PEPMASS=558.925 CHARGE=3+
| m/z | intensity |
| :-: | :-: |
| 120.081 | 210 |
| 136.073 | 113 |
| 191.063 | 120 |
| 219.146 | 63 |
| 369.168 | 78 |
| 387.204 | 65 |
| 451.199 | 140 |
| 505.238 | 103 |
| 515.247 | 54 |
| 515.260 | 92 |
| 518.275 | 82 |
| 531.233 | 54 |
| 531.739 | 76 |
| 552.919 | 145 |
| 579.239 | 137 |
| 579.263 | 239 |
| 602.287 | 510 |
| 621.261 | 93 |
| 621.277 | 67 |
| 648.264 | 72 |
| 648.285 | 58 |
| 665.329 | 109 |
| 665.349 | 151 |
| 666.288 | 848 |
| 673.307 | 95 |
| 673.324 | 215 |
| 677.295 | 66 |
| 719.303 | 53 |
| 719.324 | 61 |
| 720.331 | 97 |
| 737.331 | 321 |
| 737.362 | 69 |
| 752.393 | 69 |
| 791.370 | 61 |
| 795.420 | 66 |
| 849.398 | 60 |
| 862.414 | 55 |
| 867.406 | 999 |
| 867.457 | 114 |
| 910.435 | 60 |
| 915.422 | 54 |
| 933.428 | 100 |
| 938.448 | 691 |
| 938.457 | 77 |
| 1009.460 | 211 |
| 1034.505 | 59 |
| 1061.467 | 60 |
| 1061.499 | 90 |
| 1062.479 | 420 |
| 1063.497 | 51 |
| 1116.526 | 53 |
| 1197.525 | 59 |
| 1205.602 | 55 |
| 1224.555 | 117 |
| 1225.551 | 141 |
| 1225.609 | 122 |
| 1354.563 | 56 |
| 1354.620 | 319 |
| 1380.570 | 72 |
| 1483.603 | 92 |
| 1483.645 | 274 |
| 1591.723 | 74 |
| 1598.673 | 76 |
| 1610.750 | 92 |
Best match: FVRFDSDAASQRM(+15.99)E
How sure: 0.99
Modifications: oxidation on M13; Chemical formula: C70H107N21O25S; Calculated mass: 1673.7468 Da; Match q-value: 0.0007; Protein's organism: Homo sapiens; Observed mass: 1673.753 Da; Order not shown by the fragments: F1-D5, R12-E14
Explained peaks:
451.199,y3
579.263,y4
666.288,y5
737.331,y6
369.168,y6 2+
665.349,b5
752.393,b6
867.406,b7
938.448,b8
1009.460,b9
505.238,b9 2+
1224.555,b11
387.204,y3-CH4SO
515.260,y4-CH4SO
602.287,y5-CH4SO
648.285,y5-H2O
673.324,y6-CH4SO
719.324,y6-H2O
791.370,y7-NH3
1061.467,y10-CH4SO
849.398,b7-H2O
219.146,a2
910.435,a8
552.919,precursor-H2O 3+
518.275,VRFD internal
120.081,imm(F)
1225.551,b11 13C

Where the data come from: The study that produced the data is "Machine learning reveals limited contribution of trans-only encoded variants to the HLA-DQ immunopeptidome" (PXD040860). Taxonomy: Homo sapiens. Conditions of this sample: run type: fraction series; strain: IHW09031; material: HLA-homozygous B lymphoblastoid cells; medium: RPMI with 15% fetal bovine serum and sodium pyruvate; extract: HLA-DQ-bound peptides (SPVL3 antibody affinity eluate); fraction: RP-HPLC fraction 19. Proteolytic digestion was not part of the sample preparation. Run on TripleTOF 5600.